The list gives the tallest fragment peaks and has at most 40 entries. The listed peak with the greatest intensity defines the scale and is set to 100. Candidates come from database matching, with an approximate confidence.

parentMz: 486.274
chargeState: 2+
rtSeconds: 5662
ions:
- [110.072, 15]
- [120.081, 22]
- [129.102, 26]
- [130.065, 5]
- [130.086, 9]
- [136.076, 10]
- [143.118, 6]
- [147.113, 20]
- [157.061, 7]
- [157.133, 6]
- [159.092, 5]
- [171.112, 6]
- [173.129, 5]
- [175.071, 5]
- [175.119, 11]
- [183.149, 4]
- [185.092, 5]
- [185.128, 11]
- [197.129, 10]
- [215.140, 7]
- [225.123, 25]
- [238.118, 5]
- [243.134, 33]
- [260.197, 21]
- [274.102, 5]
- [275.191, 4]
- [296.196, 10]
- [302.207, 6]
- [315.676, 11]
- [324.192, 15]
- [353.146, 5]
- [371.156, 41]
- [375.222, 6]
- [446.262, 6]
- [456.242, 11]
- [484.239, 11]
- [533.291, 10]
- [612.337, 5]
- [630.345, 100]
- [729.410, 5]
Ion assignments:
y1 147.113
y2 260.197
y6 630.345
y6++ 315.676
y7 729.410
b2 243.134
y1-H2O 129.102
y1-NH3 130.086
y6-H2O 612.337
b2-H2O 225.123
b3-H2O 324.192
a2 215.140
int(GL-CO) 143.118
int(GL) 171.112
int(TPDG) 371.156
Call: EIVTPDGLK
Confidence: 0.85
Also possible: EIVPTDGLK (0.10)
Mods: none
Elemental formula: C43H74N10O15
Calculated monoisotopic mass: 970.5335 Da
Matched intensity: 62%
Cleavages seen: 4 of 8
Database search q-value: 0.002
Protein: E3 ubiquitin-protein ligase SHPRH (Shprh, Q7TPQ3)
Observed mass: 970.533 Da
Residues the ladder does not order: E1-I2, T4-G7

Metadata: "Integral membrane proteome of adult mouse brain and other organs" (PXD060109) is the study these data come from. Sample species: Mus musculus. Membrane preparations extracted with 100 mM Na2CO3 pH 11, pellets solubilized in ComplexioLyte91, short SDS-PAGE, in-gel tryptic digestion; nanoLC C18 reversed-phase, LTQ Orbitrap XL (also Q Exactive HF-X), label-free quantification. Conditions of this sample: genotype: wild type; material: forebrain; extract: integral membrane fraction (carbonate-extracted); time: adult. Proteins were subjected to digestion with trypsin.